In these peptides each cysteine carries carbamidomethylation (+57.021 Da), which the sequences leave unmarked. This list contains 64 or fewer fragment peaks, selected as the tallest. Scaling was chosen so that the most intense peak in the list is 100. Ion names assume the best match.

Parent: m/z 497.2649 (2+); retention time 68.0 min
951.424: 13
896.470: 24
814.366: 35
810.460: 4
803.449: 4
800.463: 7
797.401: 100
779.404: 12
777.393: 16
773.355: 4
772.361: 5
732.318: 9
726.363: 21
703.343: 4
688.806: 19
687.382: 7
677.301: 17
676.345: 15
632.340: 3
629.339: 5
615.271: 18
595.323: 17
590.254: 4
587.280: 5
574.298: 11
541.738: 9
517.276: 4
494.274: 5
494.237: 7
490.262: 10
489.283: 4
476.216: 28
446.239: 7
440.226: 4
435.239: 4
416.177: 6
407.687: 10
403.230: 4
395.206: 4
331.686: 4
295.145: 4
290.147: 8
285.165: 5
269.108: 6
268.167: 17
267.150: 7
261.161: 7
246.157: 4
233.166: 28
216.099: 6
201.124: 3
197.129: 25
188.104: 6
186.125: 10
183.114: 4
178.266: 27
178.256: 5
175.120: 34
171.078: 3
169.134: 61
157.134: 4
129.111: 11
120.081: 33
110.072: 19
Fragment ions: a2+ at 169.13; y1+ at 175.12; b2+ at 197.13; b3+ at 268.17; y3+ at 395.21; y8-NH3++ at 440.23; y4+ at 494.27; y5+ at 595.32; y6+ at 726.36; y7+ at 797.40; y8+ at 896.47
Ranked matches:
1) PVAMTVYGR [very high]
Elemental formula: C44H72N12O12S
Mass error: +3.9 ppm
Explained intensity: 38%
Bonds covered: 7 of 8
Protein match: Probable sarcosine oxidase protein (RHE_CH02857, Q2K6B1)
Position in protein: 220-228
Precursor neutral mass: 992.515 Da
Stretches of unproven order: Y7-G8

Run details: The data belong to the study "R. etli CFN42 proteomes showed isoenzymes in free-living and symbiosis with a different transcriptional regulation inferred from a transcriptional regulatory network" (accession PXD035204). The origin of the sample is Rhizobium etli CFN 42. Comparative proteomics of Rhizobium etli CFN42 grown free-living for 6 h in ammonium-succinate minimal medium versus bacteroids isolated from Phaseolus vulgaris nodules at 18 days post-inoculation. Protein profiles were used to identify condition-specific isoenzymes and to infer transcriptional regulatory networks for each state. Recorded for this sample: strain: CFN42; material: bacteroids from root nodules; setting: symbiosis with Phaseolus vulgaris; time: 18 days post-inoculation. Cleavage enzyme: trypsin. How were the spectra acquired? On LTQ, using HCD.